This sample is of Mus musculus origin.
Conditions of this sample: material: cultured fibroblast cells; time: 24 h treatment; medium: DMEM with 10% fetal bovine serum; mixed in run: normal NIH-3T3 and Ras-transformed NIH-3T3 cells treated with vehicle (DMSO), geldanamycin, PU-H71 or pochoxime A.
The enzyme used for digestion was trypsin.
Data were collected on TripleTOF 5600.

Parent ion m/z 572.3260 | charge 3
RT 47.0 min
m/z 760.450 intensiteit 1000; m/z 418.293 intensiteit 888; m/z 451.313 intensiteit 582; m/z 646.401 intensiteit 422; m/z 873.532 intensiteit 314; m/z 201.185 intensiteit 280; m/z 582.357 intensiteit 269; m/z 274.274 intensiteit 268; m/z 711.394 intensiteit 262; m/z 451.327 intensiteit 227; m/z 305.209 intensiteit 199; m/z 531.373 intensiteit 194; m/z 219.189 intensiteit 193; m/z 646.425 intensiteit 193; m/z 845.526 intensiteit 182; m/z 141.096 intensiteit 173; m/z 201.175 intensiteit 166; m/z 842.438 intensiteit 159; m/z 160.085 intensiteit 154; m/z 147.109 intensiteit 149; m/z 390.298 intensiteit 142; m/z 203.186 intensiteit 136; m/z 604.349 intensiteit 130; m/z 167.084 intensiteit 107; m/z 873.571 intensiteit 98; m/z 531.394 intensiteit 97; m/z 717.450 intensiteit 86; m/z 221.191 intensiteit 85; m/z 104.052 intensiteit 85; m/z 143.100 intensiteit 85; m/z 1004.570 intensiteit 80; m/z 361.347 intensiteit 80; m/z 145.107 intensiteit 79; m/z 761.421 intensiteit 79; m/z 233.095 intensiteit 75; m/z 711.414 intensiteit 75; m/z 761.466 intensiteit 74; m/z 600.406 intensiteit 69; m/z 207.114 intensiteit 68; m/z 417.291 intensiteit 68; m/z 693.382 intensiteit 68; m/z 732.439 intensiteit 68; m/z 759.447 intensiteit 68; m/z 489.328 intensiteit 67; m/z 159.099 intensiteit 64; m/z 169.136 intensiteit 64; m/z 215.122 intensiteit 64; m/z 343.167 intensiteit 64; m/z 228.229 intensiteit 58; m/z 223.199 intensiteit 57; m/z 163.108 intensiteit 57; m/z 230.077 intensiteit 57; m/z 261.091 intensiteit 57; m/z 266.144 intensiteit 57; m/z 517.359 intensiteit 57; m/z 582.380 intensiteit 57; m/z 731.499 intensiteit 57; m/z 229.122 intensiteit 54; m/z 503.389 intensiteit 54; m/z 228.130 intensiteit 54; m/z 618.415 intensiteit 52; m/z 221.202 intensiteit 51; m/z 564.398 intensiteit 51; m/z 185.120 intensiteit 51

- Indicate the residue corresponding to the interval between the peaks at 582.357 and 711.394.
  The separation is 129.037, consistent with glutamate (E) at residue mass 129.043.

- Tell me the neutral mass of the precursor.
  It is 1713.956 Da, since (m/z − 1.00728) × 3 gives that value.

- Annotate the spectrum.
  104.052 = immonium M, 230.077 = internal-DN, 233.095 = internal-ME-CO, 261.091 = internal-ME, 305.209 = tag ion, 390.298 = a1, 418.293 = b1, 451.313 = y1, 503.389 = a2, 531.373 = b2, 582.357 = y2, 618.415 = a3, 646.401 = b3, 693.382 = y3-H2O, 711.394 = y3, 760.450 = b4, 842.438 = y4, 873.532 = b5, 1004.570 = b6

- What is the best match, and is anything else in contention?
  - (+304.21)-ILDNLMEMK(+304.21) - confident